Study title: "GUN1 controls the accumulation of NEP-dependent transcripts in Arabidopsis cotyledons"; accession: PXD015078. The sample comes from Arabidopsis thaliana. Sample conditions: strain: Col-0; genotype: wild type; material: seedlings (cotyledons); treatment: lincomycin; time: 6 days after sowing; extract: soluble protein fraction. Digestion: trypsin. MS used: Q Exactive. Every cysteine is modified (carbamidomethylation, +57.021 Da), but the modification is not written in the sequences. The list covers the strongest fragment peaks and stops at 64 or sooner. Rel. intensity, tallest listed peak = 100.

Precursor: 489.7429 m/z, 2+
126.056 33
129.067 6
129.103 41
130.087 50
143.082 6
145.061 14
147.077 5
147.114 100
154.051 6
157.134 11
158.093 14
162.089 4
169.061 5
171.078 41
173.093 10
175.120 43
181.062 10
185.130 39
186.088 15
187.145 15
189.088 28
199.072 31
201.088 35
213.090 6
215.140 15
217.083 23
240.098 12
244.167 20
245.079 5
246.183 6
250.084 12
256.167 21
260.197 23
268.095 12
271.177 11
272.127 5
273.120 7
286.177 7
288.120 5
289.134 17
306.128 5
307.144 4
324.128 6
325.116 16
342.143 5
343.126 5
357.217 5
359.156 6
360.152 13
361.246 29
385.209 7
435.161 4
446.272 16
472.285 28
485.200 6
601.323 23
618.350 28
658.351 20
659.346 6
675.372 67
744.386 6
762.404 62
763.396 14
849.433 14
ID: ESSGQETIK
Chance of being right: 99%
Close rivals: none in contention
Modified residues: none
Error: +4.8 ppm
Matched intensity: 58%
Cleavages seen: 7 of 8
Observed mass: 977.471 Da
Peak labels:
126.056 33 n/a
129.067 6 n/a
129.103 41 y1-H2O+
130.087 50 y1-NH3+
143.082 6 n/a
145.061 14 internal SG
147.077 5 n/a
147.114 100 y1+
154.051 6 n/a
157.134 11 n/a
158.093 14 internal GQ-CO
162.089 4 n/a
169.061 5 n/a
171.078 41 n/a
173.093 10 n/a
175.120 43 n/a
181.062 10 n/a
185.130 39 n/a
186.088 15 internal GQ
187.145 15 internal TI-CO
189.088 28 a2+
199.072 31 b2-H2O+
201.088 35 n/a
213.090 6 n/a
215.140 15 internal TI
217.083 23 b2+
240.098 12 n/a
244.167 20 n/a
245.079 5 n/a
246.183 6 n/a
250.084 12 n/a
256.167 21 n/a
260.197 23 y2+
268.095 12 n/a
271.177 11 n/a
272.127 5 n/a
273.120 7 internal SGQ
286.177 7 n/a
288.120 5 n/a
289.134 17 n/a
306.128 5 n/a
307.144 4 n/a
324.128 6 n/a
325.116 16 n/a
342.143 5 n/a
343.126 5 b4-H2O+
357.217 5 n/a
359.156 6 internal QET
360.152 13 internal SSGQ
361.246 29 y3+
385.209 7 n/a
435.161 4 n/a
446.272 16 n/a
472.285 28 y4-H2O+
485.200 6 n/a
601.323 23 y5-NH3+
618.350 28 y5+
658.351 20 y6-NH3+
659.346 6 n/a
675.372 67 y6+
744.386 6 y7-H2O+
762.404 62 y7+
763.396 14 n/a
849.433 14 y8+